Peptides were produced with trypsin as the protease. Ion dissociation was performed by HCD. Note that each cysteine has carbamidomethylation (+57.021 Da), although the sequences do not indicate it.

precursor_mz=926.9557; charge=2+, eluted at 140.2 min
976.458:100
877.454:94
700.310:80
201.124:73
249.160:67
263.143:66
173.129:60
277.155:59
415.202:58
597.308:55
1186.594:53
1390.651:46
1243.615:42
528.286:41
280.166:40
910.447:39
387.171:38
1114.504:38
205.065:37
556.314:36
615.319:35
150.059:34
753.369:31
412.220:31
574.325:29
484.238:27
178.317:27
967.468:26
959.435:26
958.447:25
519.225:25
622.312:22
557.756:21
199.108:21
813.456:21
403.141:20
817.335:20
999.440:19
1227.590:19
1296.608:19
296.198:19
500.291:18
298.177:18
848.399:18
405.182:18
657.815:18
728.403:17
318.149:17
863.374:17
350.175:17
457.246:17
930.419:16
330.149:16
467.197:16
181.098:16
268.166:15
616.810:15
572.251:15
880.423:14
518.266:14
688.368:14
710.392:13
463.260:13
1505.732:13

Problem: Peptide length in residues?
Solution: 16 residues in total.

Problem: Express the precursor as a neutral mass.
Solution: The calculation (m/z − 1.00728) × 2 returns 1851.897 Da.

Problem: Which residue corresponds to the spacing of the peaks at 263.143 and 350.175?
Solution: Difference 87.032, in line with serine (S) (residue mass 87.032).

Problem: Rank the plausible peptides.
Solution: IYPTVNCQPLGM[Oxidation]ISLM
Confidence in the match: very high
Could also be: none

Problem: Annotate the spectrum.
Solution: 976.46 is b8, 877.45 is y8, 700.31 is int PTVNCQ, 249.16 is a2, 263.14 is y2, 277.16 is b2, 415.20 is int PLGM[Oxidation], 1186.59 is b10, 1390.65 is b12, 1243.62 is b11, 528.29 is int PLGM[Oxidation]I, 280.17 is int PTV-H2O, 556.31 is b5-H2O, 615.32 is int PLGM[Oxidation]IS, 150.06 is y1, 412.22 is int PTVN, 574.33 is b5, 959.44 is b8-NH3, 958.45 is b8-H2O, 813.46 is y8-CH4SO, 403.14 is int NCQ, 298.18 is int PTV, 848.40 is b7, 405.18 is int GM[Oxidation]IS, 318.15 is int LGM[Oxidation], 350.18 is y3, 457.25 is b4-H2O, 268.17 is int PLG, 572.25 is int PTVNC, 688.37 is b6, 463.26 is y4

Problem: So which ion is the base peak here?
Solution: The peak at m/z 976.458 comes from b8, that is, the first 8 residues (IYPTVNCQ), charge 1+.